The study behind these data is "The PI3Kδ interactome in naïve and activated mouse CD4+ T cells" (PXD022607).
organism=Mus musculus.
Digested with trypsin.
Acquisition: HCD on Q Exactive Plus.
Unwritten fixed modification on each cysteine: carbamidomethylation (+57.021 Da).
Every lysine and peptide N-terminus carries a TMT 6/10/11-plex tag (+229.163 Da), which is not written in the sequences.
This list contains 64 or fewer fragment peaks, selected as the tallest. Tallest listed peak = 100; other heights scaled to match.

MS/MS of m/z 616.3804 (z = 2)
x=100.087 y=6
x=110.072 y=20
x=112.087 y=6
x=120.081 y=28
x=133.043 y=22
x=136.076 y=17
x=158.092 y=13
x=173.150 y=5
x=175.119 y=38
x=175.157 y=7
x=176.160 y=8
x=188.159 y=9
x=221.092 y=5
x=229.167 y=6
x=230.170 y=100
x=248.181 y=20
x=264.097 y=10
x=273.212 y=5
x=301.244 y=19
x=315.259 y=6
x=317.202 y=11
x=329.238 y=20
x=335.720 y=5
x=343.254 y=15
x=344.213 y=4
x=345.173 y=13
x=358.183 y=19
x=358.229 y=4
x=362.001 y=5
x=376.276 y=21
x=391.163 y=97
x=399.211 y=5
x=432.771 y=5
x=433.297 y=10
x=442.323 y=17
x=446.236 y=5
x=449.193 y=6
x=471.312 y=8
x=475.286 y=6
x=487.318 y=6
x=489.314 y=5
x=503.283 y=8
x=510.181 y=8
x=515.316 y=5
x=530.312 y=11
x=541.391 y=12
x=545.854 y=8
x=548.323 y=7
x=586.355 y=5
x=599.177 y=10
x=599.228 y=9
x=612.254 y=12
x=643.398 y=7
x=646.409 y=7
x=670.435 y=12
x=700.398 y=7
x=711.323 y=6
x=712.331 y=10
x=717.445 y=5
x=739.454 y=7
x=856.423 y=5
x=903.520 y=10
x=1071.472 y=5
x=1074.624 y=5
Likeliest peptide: VWANVGK
Confidence in the match: 90%
Other contenders: none found
Theoretical neutral mass: 1230.7490 Da | Bond coverage: 6 of 6 | Protein match: Type II inositol 3,4-bisphosphate 4-phosphatase (Inpp4b, Q6P1Y8) | Protein's organism: Mus musculus | Measured neutral mass: 1230.746 Da
Peak assignments:
x=100.087 y=6 = n/a
x=110.072 y=20 = n/a
x=112.087 y=6 = n/a
x=120.081 y=28 = n/a
x=133.043 y=22 = n/a
x=136.076 y=17 = n/a
x=158.092 y=13 = n/a
x=173.150 y=5 = n/a
x=175.119 y=38 = n/a
x=175.157 y=7 = n/a
x=176.160 y=8 = n/a
x=188.159 y=9 = n/a
x=221.092 y=5 = n/a
x=229.167 y=6 = n/a
x=230.170 y=100 = tag ion
x=248.181 y=20 = n/a
x=264.097 y=10 = n/a
x=273.212 y=5 = n/a
x=301.244 y=19 = a1
x=315.259 y=6 = n/a
x=317.202 y=11 = n/a
x=329.238 y=20 = b1
x=335.720 y=5 = n/a
x=343.254 y=15 = n/a
x=344.213 y=4 = n/a
x=345.173 y=13 = n/a
x=358.183 y=19 = n/a
x=358.229 y=4 = n/a
x=362.001 y=5 = n/a
x=376.276 y=21 = y1
x=391.163 y=97 = n/a
x=399.211 y=5 = n/a
x=432.771 y=5 = n/a
x=433.297 y=10 = y2
x=442.323 y=17 = n/a
x=446.236 y=5 = n/a
x=449.193 y=6 = n/a
x=471.312 y=8 = n/a
x=475.286 y=6 = n/a
x=487.318 y=6 = a2
x=489.314 y=5 = n/a
x=503.283 y=8 = n/a
x=510.181 y=8 = n/a
x=515.316 y=5 = b2
x=530.312 y=11 = n/a
x=541.391 y=12 = n/a
x=545.854 y=8 = n/a
x=548.323 y=7 = n/a
x=586.355 y=5 = b3
x=599.177 y=10 = n/a
x=599.228 y=9 = n/a
x=612.254 y=12 = n/a
x=643.398 y=7 = n/a
x=646.409 y=7 = y4
x=670.435 y=12 = n/a
x=700.398 y=7 = b4
x=711.323 y=6 = n/a
x=712.331 y=10 = n/a
x=717.445 y=5 = y5
x=739.454 y=7 = n/a
x=856.423 y=5 = n/a
x=903.520 y=10 = y6
x=1071.472 y=5 = n/a
x=1074.624 y=5 = n/a